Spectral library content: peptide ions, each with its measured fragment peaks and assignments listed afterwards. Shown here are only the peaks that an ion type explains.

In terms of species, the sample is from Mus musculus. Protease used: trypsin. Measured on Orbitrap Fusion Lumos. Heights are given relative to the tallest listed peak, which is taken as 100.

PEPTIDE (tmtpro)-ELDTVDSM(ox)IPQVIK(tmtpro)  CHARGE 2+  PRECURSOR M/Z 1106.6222
226.1181 [21.8] internal-PQ
305.2143 [24.5] cleaved tag
325.1868 [23.9] internal-PQV
406.2629 [34.9] a1
434.2574 [46.9] b1
451.3202 [81.1] y1
564.4036 [30.8] y2
662.3692 [41.6] b3
663.4724 [21.8] y3
763.4145 [29.1] b4
862.4822 [36.5] b5
888.5854 [100.0] y5
977.5131 [43.2] b6
1001.6713 [21.7] y6
1046.5284 [16.9] b7-18
1064.5398 [35.7] b7
1147.5778 [32.5] b8-64
1211.5823 [32.0] b8
1260.6633 [27.1] b9-64
1324.6611 [18.9] b9
Probability: 99%

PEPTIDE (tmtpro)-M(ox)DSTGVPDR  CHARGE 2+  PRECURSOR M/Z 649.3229
158.0921 [5.6] y1-17
175.1185 [100.0] y1
273.1184 [8.9] y2-17
305.2136 [23.5] cleaved tag
370.1715 [46.3] y3-17
387.1985 [30.8] y3
503.2774 [29.7] b2-64
543.2872 [23.2] y5
567.2753 [7.2] b2
627.3081 [16.4] y6-17
644.3346 [15.7] y6
731.3661 [98.7] y7
748.3785 [27.1] b5-64
812.3763 [10.1] b5
846.3918 [21.6] y8
847.4478 [32.9] b6-64
883.4518 [6.5] a6
911.4426 [14.7] b6
Probability: 99%

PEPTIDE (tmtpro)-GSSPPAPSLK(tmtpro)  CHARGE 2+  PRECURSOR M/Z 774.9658
266.1483 [11.4] internal-PPA
305.2136 [77.5] cleaved tag
362.2353 [16.9] b1
421.2723 [9.7] a2
449.2680 [21.4] b2
451.3187 [85.2] y1
507.3174 [23.9] y7^2+
518.2880 [11.3] b3-18
536.2988 [65.6] b3
564.4003 [18.4] y2
615.3392 [11.7] b4-18
748.4872 [100.0] y4
801.4376 [45.3] b6
916.5782 [28.1] y6
1013.6279 [79.9] y7
Probability: 99%

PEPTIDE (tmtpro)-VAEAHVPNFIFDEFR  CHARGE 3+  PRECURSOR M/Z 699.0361
110.0709 [78.1] immonium H
120.0803 [4.9] immonium F
158.0918 [2.6] y1-17
175.1182 [10.5] y1
181.1077 [2.5] internal-AH-28
209.1025 [2.7] internal-AH
212.1021 [13.6] internal-PN
305.1595 [4.5] y2-17
305.2138 [5.3] cleaved tag
308.1707 [2.2] internal-AHV
322.1865 [14.3] y2
359.1706 [12.6] internal-PNF
376.2871 [3.8] a1
404.2820 [13.0] b1
451.2293 [14.6] y3
472.2539 [2.5] internal-PNFI
475.3185 [7.9] b2
566.2571 [3.0] y4
604.3610 [39.0] b3
647.4033 [6.4] a4
675.3979 [100.0] b4
713.3245 [12.7] y5
734.3489 [2.1] internal-PNFIFD
784.4615 [24.2] a5
812.4573 [45.0] b5
826.4069 [5.9] y6
883.5283 [1.8] a6
911.5240 [4.1] b6
973.4773 [7.8] y7
1070.4987 [2.5] y8-17
1087.5183 [7.5] y8
1167.5485 [4.4] y9-17
1184.5696 [59.4] y9
1283.6365 [2.7] y10
Probability: 99%